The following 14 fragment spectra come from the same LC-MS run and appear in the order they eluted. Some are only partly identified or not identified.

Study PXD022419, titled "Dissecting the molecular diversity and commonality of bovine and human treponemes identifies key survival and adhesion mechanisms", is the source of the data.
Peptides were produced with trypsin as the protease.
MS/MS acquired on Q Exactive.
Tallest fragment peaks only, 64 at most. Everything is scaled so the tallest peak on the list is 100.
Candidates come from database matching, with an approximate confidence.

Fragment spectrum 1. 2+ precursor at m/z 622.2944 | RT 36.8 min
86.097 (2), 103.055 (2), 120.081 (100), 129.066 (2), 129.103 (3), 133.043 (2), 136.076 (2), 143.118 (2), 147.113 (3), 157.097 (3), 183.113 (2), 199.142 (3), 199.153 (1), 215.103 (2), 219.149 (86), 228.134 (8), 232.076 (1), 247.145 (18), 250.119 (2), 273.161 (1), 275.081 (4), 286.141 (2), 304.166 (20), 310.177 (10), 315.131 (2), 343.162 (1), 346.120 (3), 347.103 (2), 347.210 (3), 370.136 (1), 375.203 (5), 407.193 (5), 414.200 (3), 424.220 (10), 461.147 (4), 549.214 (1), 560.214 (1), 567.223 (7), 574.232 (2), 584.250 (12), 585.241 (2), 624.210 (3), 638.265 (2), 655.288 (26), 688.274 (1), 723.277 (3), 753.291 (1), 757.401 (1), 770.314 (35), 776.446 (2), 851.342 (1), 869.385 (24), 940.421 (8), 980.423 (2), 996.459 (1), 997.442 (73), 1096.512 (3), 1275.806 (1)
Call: FVGAVN[+0.9840]AC[+57.0215]NYK - firm, 99%
Modifications: deamidation on N6 and carbamidomethylation on C8; Molecular formula: C55H82N14O17S; Precursor error: +3.2 ppm; Matched intensity: 92%; Backbone bonds with an ion: 10 of 10; Neutral mass: 1242.574 Da; Order not shown by the fragments: none
Labelled peaks:
120.081 → immonium F
219.149 → a2
997.442 → y9
770.314 → y6
655.288 → y5
869.385 → y7
304.166 → b3
247.145 → b2
584.250 → y4
424.220 → y3
310.177 → y2
940.421 → y8
228.134 → internal VGA
567.223 → y4-NH3
375.203 → b4
407.193 → y3-NH3
275.081 → internal C[+57.0215]N
461.147 → internal N[+0.9840]AC[+57.0215]N
347.210 → a4
129.103 → y1-H2O
346.120 → internal AC[+57.0215]N
147.113 → y1
1096.512 → y10
157.097 → internal VG
347.103 → internal N[+0.9840]AC[+57.0215]
136.076 → immonium Y
638.265 → y5-NH3
286.141 → internal AVN[+0.9840]
980.423 → y9-NH3
133.043 → immonium C(cam)
215.103 → internal VN[+0.9840]
129.066 → internal GA
753.291 → y6-NH3
232.076 → internal AC[+57.0215]
343.162 → internal GAVN[+0.9840]

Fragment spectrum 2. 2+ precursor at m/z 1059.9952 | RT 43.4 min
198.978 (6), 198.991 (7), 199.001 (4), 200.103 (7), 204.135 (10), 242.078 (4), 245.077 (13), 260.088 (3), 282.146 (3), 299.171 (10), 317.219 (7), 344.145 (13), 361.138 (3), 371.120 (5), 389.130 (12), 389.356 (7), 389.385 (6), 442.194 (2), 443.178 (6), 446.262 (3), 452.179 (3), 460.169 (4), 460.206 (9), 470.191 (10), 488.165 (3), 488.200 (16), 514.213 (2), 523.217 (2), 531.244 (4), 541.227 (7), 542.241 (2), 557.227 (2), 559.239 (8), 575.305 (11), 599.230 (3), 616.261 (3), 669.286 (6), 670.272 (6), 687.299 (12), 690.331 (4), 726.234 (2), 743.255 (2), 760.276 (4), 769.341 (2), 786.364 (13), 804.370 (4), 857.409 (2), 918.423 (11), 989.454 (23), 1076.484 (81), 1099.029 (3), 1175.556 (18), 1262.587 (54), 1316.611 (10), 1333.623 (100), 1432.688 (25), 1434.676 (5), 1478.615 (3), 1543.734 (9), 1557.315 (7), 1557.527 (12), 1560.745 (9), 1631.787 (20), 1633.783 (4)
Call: GSDEVAQVASVSANNDEEIGK - fair, 75%; other - speculative, 25%
Neutral mass: 2117.976 Da
Labelled peaks:
1333.623 → y13
1076.484 → y10
1262.587 → y12
1432.688 → y14
989.454 → y9
1631.787 → y16
1175.556 → y11
488.200 → b5
344.145 → internal DEV
786.364 → b8
245.077 → internal DE
687.299 → b7
389.130 → b4
918.423 → y8
575.305 → y5
204.135 → y2
299.171 → internal VAQ
1316.611 → y13-NH3
470.191 → b5-H2O
1560.745 → y15
460.206 → a5
1543.734 → y15-NH3
559.239 → b6
200.103 → internal AQ
541.227 → b6-H2O
317.219 → y3
669.286 → b7-H2O
670.272 → b7-NH3
371.120 → b4-H2O
690.331 → y6
804.370 → y7
242.078 → b3-H2O
531.244 → a6
488.165 → internal NDEE
260.088 → b3
361.138 → a4
446.262 → y4
769.341 → b8-NH3
857.409 → b9

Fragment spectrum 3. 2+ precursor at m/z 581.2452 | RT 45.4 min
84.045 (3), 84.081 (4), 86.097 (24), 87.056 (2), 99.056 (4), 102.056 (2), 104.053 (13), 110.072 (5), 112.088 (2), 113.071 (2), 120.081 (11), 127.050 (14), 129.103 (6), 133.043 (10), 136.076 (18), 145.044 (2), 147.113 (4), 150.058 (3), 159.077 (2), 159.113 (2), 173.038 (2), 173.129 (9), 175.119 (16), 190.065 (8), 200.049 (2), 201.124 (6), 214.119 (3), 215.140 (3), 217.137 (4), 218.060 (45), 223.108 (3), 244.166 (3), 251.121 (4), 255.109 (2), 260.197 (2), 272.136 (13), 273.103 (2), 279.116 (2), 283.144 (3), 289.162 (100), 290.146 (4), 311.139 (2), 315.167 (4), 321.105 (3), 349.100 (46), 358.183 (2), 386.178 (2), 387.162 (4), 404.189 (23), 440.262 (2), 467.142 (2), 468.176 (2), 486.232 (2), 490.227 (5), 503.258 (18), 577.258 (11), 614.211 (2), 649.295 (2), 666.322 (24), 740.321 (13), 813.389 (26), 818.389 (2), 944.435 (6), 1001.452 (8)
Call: C[+57.0215]GMFYVN[+0.9840]NR - good, 90%; C[+57.0215]GMFYVNN[+0.9840]R - speculative, 10%
These differ only in where the modification sits.
Modifications: carbamidomethylation on C1 and deamidation on N7; Molecular formula: C49H72N14O15S2; Precursor error: +1.3 ppm; Matched intensity: 71%; Backbone bonds with an ion: 8 of 8; Neutral mass: 1160.476 Da; Order not shown by the fragments: none
Labelled peaks, taking the likeliest candidate:
289.162 → y2
349.100 → b3
218.060 → b2
813.389 → y6
666.322 → y5
404.189 → y3
136.076 → immonium Y
503.258 → y4
175.119 → y1
104.053 → immonium M
272.136 → y2-NH3
120.081 → immonium F
133.043 → a1
190.065 → a2
1001.452 → y8
944.435 → y7
387.162 → y3-NH3
251.121 → internal MF-CO
321.105 → a3
283.144 → internal FY-CO
87.056 → immonium N
486.232 → y4-NH3
311.139 → internal FY
112.088 → immonium R-NH3
200.049 → b2-H2O
649.295 → y5-NH3
279.116 → internal MF
386.178 → y3-H2O

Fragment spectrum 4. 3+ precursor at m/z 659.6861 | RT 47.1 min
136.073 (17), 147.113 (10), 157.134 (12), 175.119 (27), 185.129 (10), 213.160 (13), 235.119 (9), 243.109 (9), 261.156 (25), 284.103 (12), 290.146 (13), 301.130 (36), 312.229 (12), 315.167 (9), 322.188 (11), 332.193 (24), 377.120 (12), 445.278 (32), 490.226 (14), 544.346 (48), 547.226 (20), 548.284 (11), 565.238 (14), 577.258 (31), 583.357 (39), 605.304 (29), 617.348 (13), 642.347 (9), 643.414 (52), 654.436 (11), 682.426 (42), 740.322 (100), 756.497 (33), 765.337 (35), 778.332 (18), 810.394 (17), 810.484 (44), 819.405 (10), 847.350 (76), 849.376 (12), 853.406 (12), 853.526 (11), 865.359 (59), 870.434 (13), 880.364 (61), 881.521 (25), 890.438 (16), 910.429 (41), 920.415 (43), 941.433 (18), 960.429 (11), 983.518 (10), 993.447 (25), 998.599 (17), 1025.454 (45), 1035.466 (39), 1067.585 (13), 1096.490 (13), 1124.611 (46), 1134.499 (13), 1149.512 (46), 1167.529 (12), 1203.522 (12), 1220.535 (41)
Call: YHPHGDASIGNALVVLANK with an M+1 precursor - firm, 99%
Modifications: none; Molecular formula: C88H138N26O26; Matched intensity: 39%; Backbone bonds with an ion: 13 of 18; Neutral mass: 1976.036 Da (M+1 peak); Order not shown by the fragments: Y1-H2, P3-A7
Labelled peaks:
847.350 → b8-H2O
865.359 → b8
643.414 → y6
544.346 → y5
1149.512 → b11
1220.535 → b12
1035.466 → b10
301.130 → b2
756.497 → y7
445.278 → y4
261.156 → y2
332.193 → y3
778.332 → b7
998.599 → y10
565.238 → internal PHGDAS
1203.522 → b12-NH3
312.229 → internal LVV
960.429 → b9-H2O
147.113 → y1
243.109 → internal GNA
315.167 → y3-NH3

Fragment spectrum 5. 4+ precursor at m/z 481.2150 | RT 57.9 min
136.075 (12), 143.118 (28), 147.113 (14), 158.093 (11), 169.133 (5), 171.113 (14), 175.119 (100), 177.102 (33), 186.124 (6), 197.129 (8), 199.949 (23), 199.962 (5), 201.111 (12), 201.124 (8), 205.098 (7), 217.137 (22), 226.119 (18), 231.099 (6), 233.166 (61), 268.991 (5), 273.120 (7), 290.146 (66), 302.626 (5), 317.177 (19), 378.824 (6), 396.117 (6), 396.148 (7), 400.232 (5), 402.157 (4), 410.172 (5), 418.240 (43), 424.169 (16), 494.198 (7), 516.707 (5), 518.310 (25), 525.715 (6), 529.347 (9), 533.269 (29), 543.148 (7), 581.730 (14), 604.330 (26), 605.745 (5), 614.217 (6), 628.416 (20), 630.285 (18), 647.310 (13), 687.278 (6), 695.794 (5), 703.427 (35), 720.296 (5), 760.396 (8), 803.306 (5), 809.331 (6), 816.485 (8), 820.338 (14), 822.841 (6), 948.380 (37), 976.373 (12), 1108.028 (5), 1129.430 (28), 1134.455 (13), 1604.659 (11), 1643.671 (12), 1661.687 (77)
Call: FIGFETNEWLNDKDR + a calcium ion in place of two protons (+37.947 Da) (site open) - good, 90%
Neutral mass: 1920.831 Da
Labelled peaks:
175.119 → y1
1661.687 → y13
290.146 → y2
233.166 → a2
418.240 → y3
948.380 → a8
177.102 → internal GF-CO
533.269 → y4
143.118 → internal IG-CO
630.285 → y5-NH3
171.113 → internal IG
647.310 → y5
1643.671 → y13-H2O
976.373 → b8
201.111 → y3-NH3++
1604.659 → y12
158.093 → y1-NH3
760.396 → y6
273.120 → y2-NH3
205.098 → internal GF
822.841 → y13-NH3++
400.232 → y3-H2O
720.296 → y11-H2O++

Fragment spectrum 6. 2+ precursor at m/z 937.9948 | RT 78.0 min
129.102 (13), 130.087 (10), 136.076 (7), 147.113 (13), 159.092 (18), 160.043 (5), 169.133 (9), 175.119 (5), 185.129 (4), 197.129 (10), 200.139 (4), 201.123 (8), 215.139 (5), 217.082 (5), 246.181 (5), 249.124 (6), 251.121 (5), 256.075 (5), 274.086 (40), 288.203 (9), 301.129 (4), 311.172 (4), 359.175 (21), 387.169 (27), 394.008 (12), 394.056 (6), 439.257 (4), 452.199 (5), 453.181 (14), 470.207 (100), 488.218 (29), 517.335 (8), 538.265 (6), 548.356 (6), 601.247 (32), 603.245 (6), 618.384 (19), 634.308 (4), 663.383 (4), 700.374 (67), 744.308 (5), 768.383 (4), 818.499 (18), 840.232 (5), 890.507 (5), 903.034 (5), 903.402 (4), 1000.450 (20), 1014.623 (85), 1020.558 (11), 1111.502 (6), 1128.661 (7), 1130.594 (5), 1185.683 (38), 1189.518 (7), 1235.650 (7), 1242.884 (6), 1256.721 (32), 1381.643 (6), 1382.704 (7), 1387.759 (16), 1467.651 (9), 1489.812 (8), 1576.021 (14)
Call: [+27.9949]-MNITMAGNPVSLTGTLVK - good, 85%; other - speculative, 15%
Modifications: formylation on the N-terminus; Molecular formula: C80H139N21O26S2; Precursor error: +5.8 ppm; Matched intensity: 63%; Backbone bonds with an ion: 13 of 17; Neutral mass: 1873.975 Da; Order not shown by the fragments: P9-V10, S11-L12, G14-L16
Labelled peaks:
470.207 → b4-H2O
1014.623 → y10
274.086 → b2
1185.683 → y12
1256.721 → y13
601.247 → b5-H2O
488.218 → b4
387.169 → b3
359.175 → a3
618.384 → y6
818.499 → y8
1387.759 → y14
147.113 → y1
129.102 → y1-H2O
130.087 → y1-NH3
197.129 → internal PV
169.133 → internal PV-CO
517.335 → y5
201.123 → internal SL
1128.661 → y11
246.181 → y2
160.043 → b1
215.139 → internal IT
256.075 → b2-H2O
311.172 → internal NPV

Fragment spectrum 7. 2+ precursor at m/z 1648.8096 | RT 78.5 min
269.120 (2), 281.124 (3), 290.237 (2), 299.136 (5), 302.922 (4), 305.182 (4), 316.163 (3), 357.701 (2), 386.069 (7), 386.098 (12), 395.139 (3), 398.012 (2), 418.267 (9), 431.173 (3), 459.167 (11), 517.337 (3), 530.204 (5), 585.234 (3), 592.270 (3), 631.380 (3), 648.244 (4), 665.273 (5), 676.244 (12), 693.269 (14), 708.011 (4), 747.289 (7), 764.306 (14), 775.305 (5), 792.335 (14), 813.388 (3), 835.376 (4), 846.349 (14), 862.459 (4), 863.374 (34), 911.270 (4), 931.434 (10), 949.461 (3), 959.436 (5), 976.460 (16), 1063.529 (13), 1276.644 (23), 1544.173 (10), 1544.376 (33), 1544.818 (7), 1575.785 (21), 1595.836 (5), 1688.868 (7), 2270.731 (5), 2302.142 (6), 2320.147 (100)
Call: APSNC[+57.0215]YAVIPNC[+57.0215]FLLGEINVSDTENVIASK with an M+1 precursor - good, 90%
Modifications: carbamidomethylation on C5 and carbamidomethylation on C12; Molecular formula: C143H227N37O48S2; Matched intensity: 46%; Backbone bonds with an ion: 13 of 29; Neutral mass: 3295.605 Da (M+1 peak); Order not shown by the fragments: A1-C5, P10-L14, G16-I18, N19-V20, S21-E24, A28-K30
Labelled peaks:
863.374 → b8
1276.644 → y12
1575.785 → y15
976.460 → b9
846.349 → b8-NH3
693.269 → b6
764.306 → b7
1063.529 → y10
676.244 → b6-NH3
459.167 → internal PSNC[+57.0215]
418.267 → y4
1688.868 → y16
959.436 → b9-NH3
665.273 → a6
299.136 → internal PSN
530.204 → b5
305.182 → y3
835.376 → a8
631.380 → y6
517.337 → y5
281.124 → internal PSN-H2O
395.139 → internal C[+57.0215]YA

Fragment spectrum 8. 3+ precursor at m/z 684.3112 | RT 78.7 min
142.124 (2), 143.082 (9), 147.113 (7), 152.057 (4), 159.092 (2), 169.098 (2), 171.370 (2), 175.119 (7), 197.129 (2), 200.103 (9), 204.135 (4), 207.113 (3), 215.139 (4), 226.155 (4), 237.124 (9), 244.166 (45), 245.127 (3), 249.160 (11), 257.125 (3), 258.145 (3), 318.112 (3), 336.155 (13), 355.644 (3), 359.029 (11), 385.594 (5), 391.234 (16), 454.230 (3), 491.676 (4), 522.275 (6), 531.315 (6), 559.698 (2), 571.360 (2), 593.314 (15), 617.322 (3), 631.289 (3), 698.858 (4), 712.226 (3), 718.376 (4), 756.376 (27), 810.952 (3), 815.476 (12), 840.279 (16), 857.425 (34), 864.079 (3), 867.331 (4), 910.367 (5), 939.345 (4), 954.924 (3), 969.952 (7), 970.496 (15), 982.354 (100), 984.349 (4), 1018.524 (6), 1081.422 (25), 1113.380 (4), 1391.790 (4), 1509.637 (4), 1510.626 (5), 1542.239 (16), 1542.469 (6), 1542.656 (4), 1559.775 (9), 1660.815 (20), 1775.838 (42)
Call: AAGAGDC[+57.0215]IEDVLTYAMFPK plus a sodium ion in place of a proton (+21.982 Da), site not determined - good, 90%
Neutral mass: 2049.912 Da
Labelled peaks:
982.354 → b10
244.166 → y2
857.425 → y7
756.376 → y6
1081.422 → b11
391.234 → y3
593.314 → y5
336.155 → internal TYA
143.082 → b2
200.103 → b3
147.113 → y1
522.275 → y4
215.139 → internal LT
226.155 → y2-H2O
867.331 → b9
954.924 → y17++
245.127 → internal FP
257.125 → internal AGAG
197.129 → internal LT-H2O

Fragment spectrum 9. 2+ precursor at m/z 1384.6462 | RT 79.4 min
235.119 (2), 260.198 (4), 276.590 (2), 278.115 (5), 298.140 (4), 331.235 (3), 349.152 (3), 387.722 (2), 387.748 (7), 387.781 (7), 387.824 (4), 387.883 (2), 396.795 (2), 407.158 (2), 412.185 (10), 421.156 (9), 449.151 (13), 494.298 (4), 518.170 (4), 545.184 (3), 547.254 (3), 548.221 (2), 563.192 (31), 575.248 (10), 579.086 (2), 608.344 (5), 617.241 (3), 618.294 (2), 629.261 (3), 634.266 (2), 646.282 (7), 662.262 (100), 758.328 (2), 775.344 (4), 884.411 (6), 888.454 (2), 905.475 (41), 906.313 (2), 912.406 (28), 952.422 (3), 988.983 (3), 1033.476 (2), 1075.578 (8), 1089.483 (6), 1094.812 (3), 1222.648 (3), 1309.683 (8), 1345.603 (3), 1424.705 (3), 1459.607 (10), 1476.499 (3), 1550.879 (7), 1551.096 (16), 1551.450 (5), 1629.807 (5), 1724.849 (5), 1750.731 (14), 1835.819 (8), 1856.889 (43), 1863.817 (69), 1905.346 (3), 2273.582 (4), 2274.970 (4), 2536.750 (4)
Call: MN[-17.0265]GYNVLHPMGFDSFGLPAENYAIK - fair, 65%; other - speculative, 35%
Neutral mass: 2767.278 Da
Labelled peaks:
662.262 → b6
1863.817 → b17
1856.889 → y17
905.475 → y8
563.192 → b5
912.406 → b8
1750.731 → b16
449.151 → b4
575.248 → internal PAENY
1459.607 → b13
412.185 → internal PAEN
421.156 → a4
1309.683 → y12
1075.578 → y10
1835.819 → a17
646.282 → internal PAENYA
884.411 → a8
608.344 → y5
278.115 → internal YN
775.344 → b7
298.140 → internal PAE
260.198 → y2
494.298 → y4
1222.648 → y11
331.235 → y3
1424.705 → y13
349.152 → internal NYA
545.184 → b5-H2O
548.221 → internal PMGFD
634.266 → a6
407.158 → internal ENY
888.454 → y8-NH3
235.119 → internal HP

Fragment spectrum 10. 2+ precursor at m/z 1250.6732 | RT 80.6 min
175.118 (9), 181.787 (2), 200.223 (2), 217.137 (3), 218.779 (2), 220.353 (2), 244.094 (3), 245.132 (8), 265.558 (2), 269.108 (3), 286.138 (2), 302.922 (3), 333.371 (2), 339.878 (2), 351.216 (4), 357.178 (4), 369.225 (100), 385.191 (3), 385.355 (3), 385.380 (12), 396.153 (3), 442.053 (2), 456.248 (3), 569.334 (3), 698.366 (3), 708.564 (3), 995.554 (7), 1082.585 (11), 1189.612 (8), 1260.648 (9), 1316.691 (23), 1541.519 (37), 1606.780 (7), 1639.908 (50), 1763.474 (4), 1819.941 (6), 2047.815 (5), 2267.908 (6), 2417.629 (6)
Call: LMLSATDQPLLSFSPLLTSDPPR with an M+1 precursor - good, 90%
Modifications: none; Molecular formula: C112H183N27O35S; Matched intensity: 59%; Backbone bonds with an ion: 7 of 22; Neutral mass: 2499.332 Da (M+1 peak); Order not shown by the fragments: L1-M2, L3-Q8, P9-L11, S12-F13, P15-D20
Labelled peaks:
369.225 → y3
1639.908 → y15
1316.691 → y12
1082.585 → y10
175.118 → y1
245.132 → b2
995.554 → y9
351.216 → y3-H2O
217.137 → a2
244.094 → internal DQ

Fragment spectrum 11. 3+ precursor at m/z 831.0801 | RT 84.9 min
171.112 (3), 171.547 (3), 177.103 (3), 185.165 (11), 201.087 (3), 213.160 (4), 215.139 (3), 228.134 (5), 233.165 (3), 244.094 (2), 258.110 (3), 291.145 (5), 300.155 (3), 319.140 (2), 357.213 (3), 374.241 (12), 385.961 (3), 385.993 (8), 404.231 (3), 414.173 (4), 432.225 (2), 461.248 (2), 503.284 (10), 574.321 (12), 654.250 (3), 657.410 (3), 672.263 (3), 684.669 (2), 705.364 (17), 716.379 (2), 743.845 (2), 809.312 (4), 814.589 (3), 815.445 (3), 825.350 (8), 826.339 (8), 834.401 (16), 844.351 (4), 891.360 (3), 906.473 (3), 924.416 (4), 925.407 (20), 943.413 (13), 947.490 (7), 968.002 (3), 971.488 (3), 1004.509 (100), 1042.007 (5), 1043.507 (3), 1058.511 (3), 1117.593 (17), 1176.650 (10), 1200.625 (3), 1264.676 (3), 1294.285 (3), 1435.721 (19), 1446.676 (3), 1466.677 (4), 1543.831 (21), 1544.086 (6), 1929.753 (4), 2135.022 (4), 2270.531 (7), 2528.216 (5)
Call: N[+0.9840]NNAQEATVIGGGFIGLEMAENLK - tentative, 60%; NNNAQ[+0.9840]EATVIGGGFIGLEMAENLK - speculative, 25%; NN[+0.9840]NAQEATVIGGGFIGLEMAENLK - speculative, 10%; NNN[+0.9840]AQEATVIGGGFIGLEMAENLK - speculative, 5%
These differ only in where the modification sits.
Neutral mass: 2490.218 Da
Labelled peaks, taking the likeliest candidate:
1004.509 → y9
925.407 → b9-H2O
1435.721 → y14
1117.593 → y10
705.364 → y6
834.401 → y7
943.413 → b9
574.321 → y5
374.241 → y3
185.165 → internal VI-CO
503.284 → y4
826.339 → b8-H2O
947.490 → y8
228.134 → internal NL
844.351 → b8
213.160 → internal VI
1264.676 → y11
171.112 → internal IG
357.213 → y3-NH3
201.087 → internal EA
654.250 → b6-H2O
672.263 → b6
258.110 → internal QE
815.445 → y16-H2O++
300.155 → internal GLE
319.140 → internal GGGF
244.094 → internal EN

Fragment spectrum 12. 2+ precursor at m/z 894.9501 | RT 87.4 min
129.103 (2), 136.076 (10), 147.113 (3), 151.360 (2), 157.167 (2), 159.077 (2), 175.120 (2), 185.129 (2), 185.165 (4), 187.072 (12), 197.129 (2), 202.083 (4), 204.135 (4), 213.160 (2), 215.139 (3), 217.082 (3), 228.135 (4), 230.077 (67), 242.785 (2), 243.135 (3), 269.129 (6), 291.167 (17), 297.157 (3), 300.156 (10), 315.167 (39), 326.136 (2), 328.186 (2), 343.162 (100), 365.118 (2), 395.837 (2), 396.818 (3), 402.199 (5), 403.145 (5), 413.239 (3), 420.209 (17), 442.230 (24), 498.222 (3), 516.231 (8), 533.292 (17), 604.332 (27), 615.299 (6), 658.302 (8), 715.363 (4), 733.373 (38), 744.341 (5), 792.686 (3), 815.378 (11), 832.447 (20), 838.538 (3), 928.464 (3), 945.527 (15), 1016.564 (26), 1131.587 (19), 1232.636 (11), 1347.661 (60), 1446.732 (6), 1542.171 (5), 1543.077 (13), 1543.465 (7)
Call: [+43.0058]-GELVDTDALVEALESGK - good, 85%; other - speculative, 15%
Modifications: carbamylation on the N-terminus; Molecular formula: C75H125N19O31; Precursor error: +3.8 ppm; Matched intensity: 84%; Backbone bonds with an ion: 15 of 16; Neutral mass: 1787.886 Da; Order not shown by the fragments: G1-E2
Labelled peaks:
343.162 → b3
230.077 → b2
1347.661 → y13
315.167 → a3
733.373 → y7
604.332 → y6
1016.564 → y10
442.230 → b4
832.447 → y8
1131.587 → y11
533.292 → y5
291.167 → y3
420.209 → y4
945.527 → y9
187.072 → internal DA
1232.636 → y12
300.156 → internal DAL
658.302 → b6
1446.732 → y14
403.145 → internal DTDA
402.199 → y4-H2O
202.083 → a2
204.135 → y2
185.165 → internal LV-CO
715.363 → y7-H2O
243.135 → internal EL
215.139 → internal EL-CO
413.239 → internal ALVE
217.082 → internal DT
147.113 → y1
328.186 → internal LVD
129.103 → y1-H2O
213.160 → internal LV
185.129 → internal AL
159.077 → internal DA-CO

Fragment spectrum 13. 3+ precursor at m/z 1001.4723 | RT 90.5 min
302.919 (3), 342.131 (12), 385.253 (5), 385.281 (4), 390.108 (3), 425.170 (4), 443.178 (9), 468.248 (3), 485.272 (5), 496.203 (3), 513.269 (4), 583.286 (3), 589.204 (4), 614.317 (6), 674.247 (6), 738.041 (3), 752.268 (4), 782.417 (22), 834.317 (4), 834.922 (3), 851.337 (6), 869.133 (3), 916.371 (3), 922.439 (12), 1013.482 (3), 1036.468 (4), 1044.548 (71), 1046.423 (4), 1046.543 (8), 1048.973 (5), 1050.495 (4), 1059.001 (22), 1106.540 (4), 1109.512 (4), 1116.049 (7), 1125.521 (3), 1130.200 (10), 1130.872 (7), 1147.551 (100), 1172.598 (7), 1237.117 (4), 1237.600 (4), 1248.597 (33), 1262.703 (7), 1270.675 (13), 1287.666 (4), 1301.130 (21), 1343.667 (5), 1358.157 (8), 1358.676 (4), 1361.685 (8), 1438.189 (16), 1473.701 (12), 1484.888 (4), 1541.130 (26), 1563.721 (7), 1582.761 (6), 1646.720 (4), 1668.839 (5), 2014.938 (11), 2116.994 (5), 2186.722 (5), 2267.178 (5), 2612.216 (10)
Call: NC[+57.0215]N[+0.9840]AQYVFQSLDSLLTPQQFSEAANR - fair, 65%; N[+0.9840]C[+57.0215]NAQYVFQSLDSLLTPQQFSEAANR - speculative, 25%
These differ only in where the modification sits.
Neutral mass: 3001.395 Da
Labelled peaks, taking the likeliest candidate:
1147.551 → y10
1248.597 → y11
922.439 → y8
1361.685 → y12
851.337 → b7
1343.667 → y12-H2O
752.268 → b6
1050.495 → y9
834.317 → b7-NH3
589.204 → b5
390.108 → b3

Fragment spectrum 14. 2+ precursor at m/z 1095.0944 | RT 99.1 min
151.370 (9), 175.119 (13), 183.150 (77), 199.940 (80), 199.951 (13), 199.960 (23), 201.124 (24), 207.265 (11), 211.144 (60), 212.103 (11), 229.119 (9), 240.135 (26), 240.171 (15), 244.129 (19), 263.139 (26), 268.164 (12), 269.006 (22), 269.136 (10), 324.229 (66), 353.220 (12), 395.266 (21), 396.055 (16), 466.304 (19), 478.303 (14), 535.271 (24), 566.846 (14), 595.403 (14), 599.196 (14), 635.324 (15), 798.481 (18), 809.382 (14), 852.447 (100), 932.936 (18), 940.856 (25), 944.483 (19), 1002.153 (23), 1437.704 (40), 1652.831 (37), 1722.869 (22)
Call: AAPLLATLDEELVGFIDATTK with an M+1 precursor - good, 90%
Modifications: none; Molecular formula: C99H162N22O33; Matched intensity: 33%; Backbone bonds with an ion: 6 of 20; Neutral mass: 2188.174 Da (M+1 peak); Order not shown by the fragments: A1-P3, A6-L8, D9-V13, G14-I16, D17-K21
Labelled peaks:
852.447 → y8
324.229 → internal PLL
1437.704 → y13
240.135 → b3
535.271 → y5
1722.869 → y16
395.266 → internal APLL
466.304 → b5
353.220 → b4